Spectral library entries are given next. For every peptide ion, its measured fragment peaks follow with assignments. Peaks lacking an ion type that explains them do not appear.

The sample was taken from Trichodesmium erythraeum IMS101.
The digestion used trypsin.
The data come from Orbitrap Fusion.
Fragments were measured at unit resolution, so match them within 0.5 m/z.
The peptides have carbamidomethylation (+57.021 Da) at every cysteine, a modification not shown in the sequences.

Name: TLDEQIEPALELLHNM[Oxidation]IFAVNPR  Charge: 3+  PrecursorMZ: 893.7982
187.07 999 a2+
197.11 137 b2-H2O+
215.11 393 b2+
272.11 197 y2+
330.13 323 b3+
386.15 207 y3+
441.19 168 b4-H2O+
459.15 196 b4+
485.21 127 y4+
556.26 200 y5+
569.21 150 b5-H2O+
587.12 175 b5+
683.32 127 b6-NH3+
703.34 322 y6+
785.78 152 y13++
816.33 145 y7+
842.39 136 y14++
925.86 386 y16++
926.37 484 b8+
1077.48 271 y9+
1214.58 246 y10+
Est. probability: 0.99

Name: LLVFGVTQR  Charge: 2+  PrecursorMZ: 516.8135
175.14 85 y1+
199.19 557 a2+
227.18 541 b2+
286.13 44 y2-NH3+
303.14 23 y2+
326.20 47 b3+
387.15 76 y3-NH3+
388.17 14 y3-NH3+ iso1
404.19 100 y3+
405.20 20 y3+ iso1
503.23 66 y4+
504.23 17 y4+ iso1
543.21 27 y5-NH3+
560.29 637 y5+
561.25 162 y5+ iso1
690.28 37 y6-NH3+
691.24 13 y6-NH3+ iso1
707.30 999 y6+
708.28 366 y6+ iso1
789.30 24 y7-NH3+
790.27 11 y7-NH3+ iso1
806.38 831 y7+
807.36 356 y7+ iso1
919.46 90 y8+
920.43 47 y8+ iso1
Est. probability: 0.99